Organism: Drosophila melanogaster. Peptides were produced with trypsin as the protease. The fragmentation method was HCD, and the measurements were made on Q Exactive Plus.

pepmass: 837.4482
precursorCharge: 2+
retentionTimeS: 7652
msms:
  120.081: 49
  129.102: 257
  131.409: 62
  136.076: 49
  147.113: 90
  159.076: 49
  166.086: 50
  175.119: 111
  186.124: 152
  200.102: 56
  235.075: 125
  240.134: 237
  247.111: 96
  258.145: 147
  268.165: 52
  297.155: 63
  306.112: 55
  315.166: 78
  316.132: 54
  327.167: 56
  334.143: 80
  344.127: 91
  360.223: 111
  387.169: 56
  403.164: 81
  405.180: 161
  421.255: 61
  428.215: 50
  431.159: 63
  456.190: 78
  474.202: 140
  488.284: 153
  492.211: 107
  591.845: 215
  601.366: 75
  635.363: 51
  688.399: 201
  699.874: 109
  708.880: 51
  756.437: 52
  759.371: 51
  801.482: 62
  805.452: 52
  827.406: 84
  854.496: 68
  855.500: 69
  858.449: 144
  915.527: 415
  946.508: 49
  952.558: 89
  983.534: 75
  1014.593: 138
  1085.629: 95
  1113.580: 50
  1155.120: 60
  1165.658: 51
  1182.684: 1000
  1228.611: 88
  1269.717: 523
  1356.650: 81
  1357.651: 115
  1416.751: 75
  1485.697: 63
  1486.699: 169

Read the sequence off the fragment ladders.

Neutral precursor mass: 1672.882 Da, from m/z 837.4482 at charge 2+.

y fragments, read from the C-terminus, starting with one water and one proton (19.018):
y1 147.113: +128.095 = K
y3 360.223: +213.110 = a gap that fits G + R, or N + V (order open)
y4 488.284: +128.061 = Q
y5 601.366: +113.082 = L/I
y6 688.399: +87.033 = S
y7 801.482: +113.083 = L/I
y8 915.527: +114.045 = N
y9 1014.593: +99.066 = V
y10 1085.629: +71.036 = A
y11 1182.684: +97.055 = P
y12 1269.717: +87.033 = S
y13 1416.751: +147.034 = M(+15.99)
Last y -> MH+ (whole peptide): 257.14 = a gap that fits E + K, or R + T (order open)

Beginning at a proton (1.007), read the b ions from the N-terminus:
b2 159.076: +158.069 = a gap that fits A + S, or G + T (order open)
b3 258.145: +99.069 = V
b4 405.180: +147.035 = M(+15.99)
b5 492.211: +87.031 = S
b 759.371: +267.160 = an open gap

Result: {158.069}VM[Oxidation]SPAVNLSLQ{213.110}K, incomplete where a mass is shown. L is written for L/I.

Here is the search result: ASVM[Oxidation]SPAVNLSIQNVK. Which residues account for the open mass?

The gap of 158.069 is AS, calculated 158.069.
The gap of 213.110 is NV, calculated 213.111.
Peptide mass: 1672.882 Da (calculated).

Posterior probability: 0.99
Peak labels:
ion	m/z
y(1)-H2O	129.10
y(1)	147.11
b(2)	159.08
M[Oxidation]S internal	235.08
b(3)-H2O	240.13
VM[Oxidation] internal	247.11
b(3)	258.15
PAV internal	268.17
NLS-H2O internal	297.16
NLS internal	315.17
SVM[Oxidation]-H2O internal	316.13
SVM[Oxidation] internal	334.14
y(3)	360.22
b(4)-H2O	387.17
M[Oxidation]SPA internal	403.16
b(4)	405.18
b(5)-CH4SO	428.22
b(5)-H2O	474.20
y(4)	488.28
b(5)	492.21
y(11)^2	591.85
y(5)	601.37
y(12)^2	635.36
y(6)	688.40
y(13)-H2O^2	699.87
y(13)^2	708.88
b(8)	759.37
y(7)	801.48
p-CH4SO^2	805.45
y(8)	915.53
y(9)	1014.59
y(10)	1085.63
y(11)-NH3	1165.66
y(11)	1182.68
y(12)	1269.72
y(13)	1416.75